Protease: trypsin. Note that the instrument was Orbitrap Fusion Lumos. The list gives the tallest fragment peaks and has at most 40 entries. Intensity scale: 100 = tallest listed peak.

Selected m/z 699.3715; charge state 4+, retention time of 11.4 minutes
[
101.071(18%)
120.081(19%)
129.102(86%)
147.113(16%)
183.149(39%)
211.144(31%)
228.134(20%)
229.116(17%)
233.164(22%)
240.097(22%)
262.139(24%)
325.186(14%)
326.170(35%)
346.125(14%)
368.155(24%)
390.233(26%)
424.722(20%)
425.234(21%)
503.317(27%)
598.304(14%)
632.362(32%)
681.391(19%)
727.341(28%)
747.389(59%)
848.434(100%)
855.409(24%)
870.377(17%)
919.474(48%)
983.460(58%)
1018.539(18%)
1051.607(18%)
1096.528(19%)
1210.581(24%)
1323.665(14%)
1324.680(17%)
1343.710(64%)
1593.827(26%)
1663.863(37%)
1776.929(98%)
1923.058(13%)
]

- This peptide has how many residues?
  Its length is 24 residues.

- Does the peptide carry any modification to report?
  Yes, this peptide has carbamidomethylation on C5.

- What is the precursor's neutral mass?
  2793.457 Da, from (m/z − 1.00728) × 4.

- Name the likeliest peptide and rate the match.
  #1 IPINC(cam)EQQINLKPIDVATDEIKDK [95%]

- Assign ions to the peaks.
  m/z 101.07: imm Q
m/z 129.10: y1-18
m/z 147.11: y1
m/z 183.15: a2
m/z 211.14: b2
m/z 228.13: internal IN
m/z 229.12: internal ID
m/z 262.14: y2
m/z 325.19: internal PIN
m/z 326.17: internal PID
m/z 346.13: internal TDE
m/z 390.23: y3
m/z 424.72: y7^2
m/z 503.32: y4
m/z 598.30: b5
m/z 632.36: y5
m/z 727.34: b6
m/z 747.39: y6
m/z 848.43: y7
m/z 855.41: b7
m/z 919.47: y8
m/z 983.46: b8
m/z 1018.54: y9
m/z 1210.58: b10
m/z 1323.67: b11
m/z 1324.68: b23^2
m/z 1343.71: y12
m/z 1776.93: b15
m/z 1923.06: y17-17